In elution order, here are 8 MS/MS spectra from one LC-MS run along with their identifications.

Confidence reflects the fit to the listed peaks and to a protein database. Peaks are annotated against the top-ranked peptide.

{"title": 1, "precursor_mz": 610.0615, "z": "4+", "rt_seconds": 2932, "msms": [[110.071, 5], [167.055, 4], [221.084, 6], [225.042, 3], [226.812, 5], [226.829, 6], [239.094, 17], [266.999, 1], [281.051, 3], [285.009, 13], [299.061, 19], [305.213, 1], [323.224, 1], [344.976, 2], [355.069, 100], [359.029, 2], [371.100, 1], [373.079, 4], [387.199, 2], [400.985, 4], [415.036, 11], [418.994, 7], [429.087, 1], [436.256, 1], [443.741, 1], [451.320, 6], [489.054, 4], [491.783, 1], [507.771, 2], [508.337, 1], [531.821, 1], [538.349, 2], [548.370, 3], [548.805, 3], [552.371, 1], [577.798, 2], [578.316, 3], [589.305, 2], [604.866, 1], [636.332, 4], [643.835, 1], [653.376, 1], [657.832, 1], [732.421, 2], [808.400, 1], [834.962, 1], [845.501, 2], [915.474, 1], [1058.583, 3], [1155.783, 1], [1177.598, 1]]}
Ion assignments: {"451.32": "y1 +K(+304.21)", "538.35": "y2 +S", "653.38": "y3 +D", "915.47": "y5 +DF", "436.26": "b1 +(+304.21)-M", "636.33": "b3 +AE", "387.20": "b4^2+ +H", "443.74": "b5^2+ +L", "507.77": "b6^2+ +Q", "1177.60": "b7 +Y", "589.31": "b7^2+", "657.83": "b8^2+ +H", "110.07": "imm. H", "305.21": "whole tag"}
Top hit: (+304.21)-MAEHLQYHHADFDSK(+304.21) - probable
Error: +1.1 ppm | Intensity explained: 11%

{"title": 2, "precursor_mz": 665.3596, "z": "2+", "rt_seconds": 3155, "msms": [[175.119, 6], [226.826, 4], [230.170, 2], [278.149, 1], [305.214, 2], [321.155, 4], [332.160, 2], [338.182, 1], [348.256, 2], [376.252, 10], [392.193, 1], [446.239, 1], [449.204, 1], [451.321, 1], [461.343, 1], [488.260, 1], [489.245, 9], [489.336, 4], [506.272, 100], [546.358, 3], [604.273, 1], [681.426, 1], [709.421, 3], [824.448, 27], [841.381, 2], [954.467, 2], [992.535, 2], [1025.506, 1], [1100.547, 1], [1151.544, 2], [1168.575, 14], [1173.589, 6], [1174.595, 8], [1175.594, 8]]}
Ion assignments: {"175.12": "y1 +R", "338.18": "y2 +Y", "506.27": "y4 +PA", "841.38": "y7 +GYD", "954.47": "y8 +I", "376.25": "b1 +(+304.21)-A", "489.34": "b2 +I", "546.36": "b3 +G", "709.42": "b4 +Y", "824.45": "b5 +D", "992.54": "b7 +PA", "321.16": "y2-NH3", "392.19": "y3-NH3", "488.26": "y4-H2O", "489.25": "y4-NH3", "604.27": "y5-NH3", "348.26": "a1", "461.34": "a2", "681.43": "a4", "332.16": "int(PAY)", "449.20": "int(IGYD)", "305.21": "whole tag"}
Top hit: (+304.21)-AIGYDPAYR - confident
Error: -0.2 ppm | Intensity explained: 79%

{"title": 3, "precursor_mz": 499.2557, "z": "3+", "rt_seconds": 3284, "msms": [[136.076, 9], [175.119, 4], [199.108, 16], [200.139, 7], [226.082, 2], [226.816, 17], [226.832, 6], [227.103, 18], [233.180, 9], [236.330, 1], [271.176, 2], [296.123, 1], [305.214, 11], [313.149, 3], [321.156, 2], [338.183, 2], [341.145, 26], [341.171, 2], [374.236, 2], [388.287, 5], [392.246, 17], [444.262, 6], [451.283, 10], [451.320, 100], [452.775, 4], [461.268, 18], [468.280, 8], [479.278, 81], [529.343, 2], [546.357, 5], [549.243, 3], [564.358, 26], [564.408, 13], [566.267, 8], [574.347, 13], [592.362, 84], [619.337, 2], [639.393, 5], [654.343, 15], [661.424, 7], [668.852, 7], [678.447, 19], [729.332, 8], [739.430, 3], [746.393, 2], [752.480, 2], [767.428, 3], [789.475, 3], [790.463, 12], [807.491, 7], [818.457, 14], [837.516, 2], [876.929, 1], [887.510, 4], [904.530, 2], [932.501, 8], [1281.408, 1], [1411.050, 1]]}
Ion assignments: {"175.12": "y1 +R", "338.18": "y2 +Y", "566.27": "y4 +NN", "729.33": "y5 +Y", "468.28": "b1 +(+304.21)-Y", "654.34": "b3 +EG", "767.43": "b4 +L", "321.16": "y2-NH3", "549.24": "y4-NH3", "739.43": "a4", "136.08": "imm. Y", "305.21": "whole tag"}
Top hit: (+304.21)-YEGLYNNYR - probable
Error: +1.7 ppm | Intensity explained: 11%

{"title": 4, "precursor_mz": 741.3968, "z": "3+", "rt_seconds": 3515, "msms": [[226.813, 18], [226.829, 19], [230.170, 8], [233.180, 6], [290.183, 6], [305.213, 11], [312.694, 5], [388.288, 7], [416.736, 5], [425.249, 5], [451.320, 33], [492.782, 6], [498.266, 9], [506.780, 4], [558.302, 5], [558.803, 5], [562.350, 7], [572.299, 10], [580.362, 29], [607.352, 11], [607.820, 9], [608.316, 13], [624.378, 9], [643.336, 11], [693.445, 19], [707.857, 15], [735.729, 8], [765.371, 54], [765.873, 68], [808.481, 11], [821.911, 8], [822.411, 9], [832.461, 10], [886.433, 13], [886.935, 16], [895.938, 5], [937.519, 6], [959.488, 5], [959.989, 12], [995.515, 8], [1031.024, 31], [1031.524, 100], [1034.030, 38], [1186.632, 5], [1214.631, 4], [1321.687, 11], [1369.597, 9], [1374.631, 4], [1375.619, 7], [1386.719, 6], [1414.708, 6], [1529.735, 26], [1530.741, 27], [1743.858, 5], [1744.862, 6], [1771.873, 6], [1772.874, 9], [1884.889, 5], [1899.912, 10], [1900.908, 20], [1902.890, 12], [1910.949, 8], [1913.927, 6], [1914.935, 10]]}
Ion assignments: {"451.32": "y1 +K(+304.21)", "580.36": "y2 +E", "693.45": "y3 +I", "937.52": "y5 +ED", "624.38": "b2 +(+304.21)-YR", "312.69": "b2^2+", "425.25": "b4^2+ +PQ", "506.78": "b5^2+ +Y", "572.30": "b6^2+ +M", "1214.63": "b7 +A", "607.82": "b7^2+", "643.34": "b8^2+ +A", "1414.71": "b9 +E", "707.86": "b9^2+", "1529.74": "b10 +D", "765.37": "b10^2+", "821.91": "b11^2+ +I", "1771.87": "b12 +E", "886.43": "b12^2+", "562.35": "y2-H2O", "607.35": "b2-NH3", "832.46": "b4-NH3", "416.74": "b4-NH3^2+", "498.27": "b5-NH3^2+", "1186.63": "a7", "1386.72": "a9", "1743.86": "a12", "305.21": "whole tag", "608.32": "b7^2+ iso1", "765.87": "b10^2+ iso1", "822.41": "b11^2+ iso1", "886.94": "b12^2+ iso1", "1530.74": "b10 iso1", "1744.86": "a12 iso1", "1772.87": "b12 iso1"}
Top hit: (+304.21)-YRPQYMAAEDIEK(+304.21) - confident
Error: -0.6 ppm | Intensity explained: 55%

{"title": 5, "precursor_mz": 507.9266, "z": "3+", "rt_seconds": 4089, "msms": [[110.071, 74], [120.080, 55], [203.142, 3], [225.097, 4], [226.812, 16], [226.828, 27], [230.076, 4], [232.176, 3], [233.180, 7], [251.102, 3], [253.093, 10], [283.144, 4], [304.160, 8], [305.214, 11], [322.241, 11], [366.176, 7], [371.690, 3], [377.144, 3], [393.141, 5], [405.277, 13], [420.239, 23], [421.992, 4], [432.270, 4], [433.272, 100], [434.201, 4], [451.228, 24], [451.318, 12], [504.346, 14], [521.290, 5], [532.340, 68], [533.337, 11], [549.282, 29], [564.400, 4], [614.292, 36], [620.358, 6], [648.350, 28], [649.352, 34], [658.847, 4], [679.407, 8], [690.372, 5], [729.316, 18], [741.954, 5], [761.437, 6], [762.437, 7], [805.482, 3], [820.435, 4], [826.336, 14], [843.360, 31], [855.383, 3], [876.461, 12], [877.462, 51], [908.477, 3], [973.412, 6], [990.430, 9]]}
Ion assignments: {"304.16": "y2 +ER", "451.23": "y3 +F", "614.29": "y4 +Y", "729.32": "y5 +D", "843.36": "y6 +N", "990.43": "y7 +F", "433.27": "b1 +(+304.21)-Q", "532.34": "b2 +V", "679.41": "b3 +F", "908.48": "b5 +ND", "434.20": "y3-NH3", "826.34": "y6-NH3", "405.28": "a1", "504.35": "a2", "230.08": "int(ND)", "377.14": "int(FND)", "393.14": "int(NDY)", "120.08": "imm. F", "305.21": "whole tag"}
Top hit: (+304.21)-QVFNDYFER - confident
Error: -0.3 ppm | Intensity explained: 49%

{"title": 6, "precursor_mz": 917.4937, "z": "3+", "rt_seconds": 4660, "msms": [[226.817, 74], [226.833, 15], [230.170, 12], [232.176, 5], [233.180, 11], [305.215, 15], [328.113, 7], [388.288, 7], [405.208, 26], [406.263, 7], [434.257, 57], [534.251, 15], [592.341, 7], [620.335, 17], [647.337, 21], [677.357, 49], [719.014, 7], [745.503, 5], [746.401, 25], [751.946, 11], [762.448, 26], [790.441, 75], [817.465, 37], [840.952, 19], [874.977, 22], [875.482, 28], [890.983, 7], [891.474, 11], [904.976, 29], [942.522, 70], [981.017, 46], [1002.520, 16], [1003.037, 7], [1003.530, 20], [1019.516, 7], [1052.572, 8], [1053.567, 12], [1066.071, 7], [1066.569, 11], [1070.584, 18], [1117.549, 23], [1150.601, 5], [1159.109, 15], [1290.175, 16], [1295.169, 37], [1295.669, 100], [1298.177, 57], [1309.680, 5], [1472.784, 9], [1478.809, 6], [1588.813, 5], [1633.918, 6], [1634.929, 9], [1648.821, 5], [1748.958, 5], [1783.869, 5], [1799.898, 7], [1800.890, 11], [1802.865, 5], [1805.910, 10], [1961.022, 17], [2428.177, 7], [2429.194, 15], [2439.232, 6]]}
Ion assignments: {"405.21": "y3 +TER", "534.25": "y4 +E", "647.34": "y5 +I", "746.40": "y6 +V", "942.52": "y8 +PV", "1070.58": "y9 +Q", "751.95": "y10^2+ +K(+304.21)", "1633.92": "y11 +M", "817.47": "y11^2+", "1748.96": "y12 +D", "874.98": "y12^2+", "1961.02": "y14 +PD", "981.02": "y14^2+", "1066.07": "y16^2+ +GL", "1159.11": "y17^2+ +W", "434.26": "b1 +(+304.21)-E", "620.34": "b2 +W", "677.36": "b3 +G", "790.44": "b4 +L", "1002.52": "b6 +PD", "1117.55": "b7 +D", "840.95": "b9^2+ +MK(+304.21)", "904.98": "b10^2+ +Q", "1003.04": "b12^2+ +PV", "1052.57": "b13^2+ +V", "1150.60": "y17-NH3^2+", "406.26": "a1", "592.34": "a2", "762.45": "a4", "328.11": "int(PDD)", "1019.52": "int(PDDMK(+304.21)Q)", "305.22": "whole tag", "875.48": "y12^2+ iso1", "1066.57": "y16^2+ iso1", "1634.93": "y11 iso1"}
Top hit: (+304.21)-EWGLPDDMK(+304.21)QPVVIETER - confident
Error: -0.5 ppm | Intensity explained: 61%

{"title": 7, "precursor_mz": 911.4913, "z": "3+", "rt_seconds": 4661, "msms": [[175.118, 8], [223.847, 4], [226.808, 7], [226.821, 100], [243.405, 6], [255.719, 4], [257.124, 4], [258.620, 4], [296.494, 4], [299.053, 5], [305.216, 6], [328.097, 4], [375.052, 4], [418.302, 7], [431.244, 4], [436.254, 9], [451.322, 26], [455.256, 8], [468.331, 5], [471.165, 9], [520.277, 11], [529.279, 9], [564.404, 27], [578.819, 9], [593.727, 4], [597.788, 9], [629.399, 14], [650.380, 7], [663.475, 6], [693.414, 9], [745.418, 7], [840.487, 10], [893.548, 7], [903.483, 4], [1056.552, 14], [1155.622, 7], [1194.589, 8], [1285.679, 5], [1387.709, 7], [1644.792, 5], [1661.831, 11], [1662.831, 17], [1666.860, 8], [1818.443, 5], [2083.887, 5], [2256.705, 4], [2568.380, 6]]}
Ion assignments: {"451.32": "y1 +K(+304.21)", "564.40": "y2 +L", "663.48": "y3 +V", "903.48": "y14^2+", "418.30": "b1 +(+304.21)-I", "693.41": "b4 +STS", "840.49": "b5 +F", "1056.55": "b7 +SE", "1155.62": "b8 +V", "305.22": "whole tag"}
Top hit: (+304.21)-ISTSFSEVEASAAQQNDVLK(+304.21) - probable
Error: -0.2 ppm | Intensity explained: 25%

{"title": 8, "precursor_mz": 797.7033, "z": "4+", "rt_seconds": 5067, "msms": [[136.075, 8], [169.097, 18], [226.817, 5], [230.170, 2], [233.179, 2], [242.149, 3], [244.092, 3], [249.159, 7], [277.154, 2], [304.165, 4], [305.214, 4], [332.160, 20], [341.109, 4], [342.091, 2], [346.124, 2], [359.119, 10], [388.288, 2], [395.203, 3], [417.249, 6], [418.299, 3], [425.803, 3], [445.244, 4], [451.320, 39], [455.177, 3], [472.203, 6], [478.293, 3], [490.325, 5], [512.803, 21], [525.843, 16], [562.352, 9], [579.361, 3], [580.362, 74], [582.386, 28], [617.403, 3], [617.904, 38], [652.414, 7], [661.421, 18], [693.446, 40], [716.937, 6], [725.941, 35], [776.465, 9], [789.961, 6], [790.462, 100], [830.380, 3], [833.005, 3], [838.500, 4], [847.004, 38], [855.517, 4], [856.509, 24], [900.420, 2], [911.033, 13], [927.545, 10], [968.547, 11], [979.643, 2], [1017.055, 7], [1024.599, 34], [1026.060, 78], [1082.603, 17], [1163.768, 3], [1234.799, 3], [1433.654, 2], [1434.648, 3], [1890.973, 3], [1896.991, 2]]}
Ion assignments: {"451.32": "y1 +K(+304.21)", "580.36": "y2 +E", "693.45": "y3 +I", "856.51": "y4 +Y", "927.55": "y5 +A", "1024.60": "y6 +P", "512.80": "y6^2+", "418.30": "b1 +(+304.21)-L", "425.80": "b2^2+ +K(+304.21)", "979.64": "b3 +E", "490.33": "b3^2+", "525.84": "b4^2+ +A", "1163.77": "b5 +L", "582.39": "b5^2+", "1234.80": "b6 +A", "617.90": "b6^2+", "661.42": "b7^2+ +S", "725.94": "b8^2+ +E", "790.46": "b9^2+ +E", "847.00": "b10^2+ +L", "911.03": "b11^2+ +Q", "968.55": "b12^2+ +D", "1026.06": "b13^2+ +D", "1082.60": "b14^2+ +L", "562.35": "y2-H2O", "838.50": "y4-H2O", "652.41": "b7-H2O^2+", "716.94": "b8-H2O^2+", "1017.06": "b13-H2O^2+", "169.10": "int(PA)", "242.15": "int(LQ)", "244.09": "int(QD)", "249.16": "int(YI-CO)", "277.15": "int(YI)", "332.16": "int(PAY)", "346.12": "int(SEE)", "359.12": "int(QDD)", "445.24": "int(LPAY)", "472.20": "int(LQDD)", "136.08": "imm. Y", "305.21": "whole tag"}
Top hit: (+304.21)-LK(+304.21)EALASEELQDDLPAYIEK(+304.21) - confident
Error: -0.1 ppm | Intensity explained: 91%

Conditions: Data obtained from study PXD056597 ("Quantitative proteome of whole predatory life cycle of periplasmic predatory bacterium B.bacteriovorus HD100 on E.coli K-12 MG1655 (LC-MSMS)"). The origin of the sample is Bdellovibrio bacteriovorus HD100. Recorded for this sample: strain: HD100 and K-12 MG1655; material: cell pellet; genotype: wild type; medium: Ca/HEPES buffer. The protease used was trypsin. Acquisition was done on Orbitrap Fusion Lumos.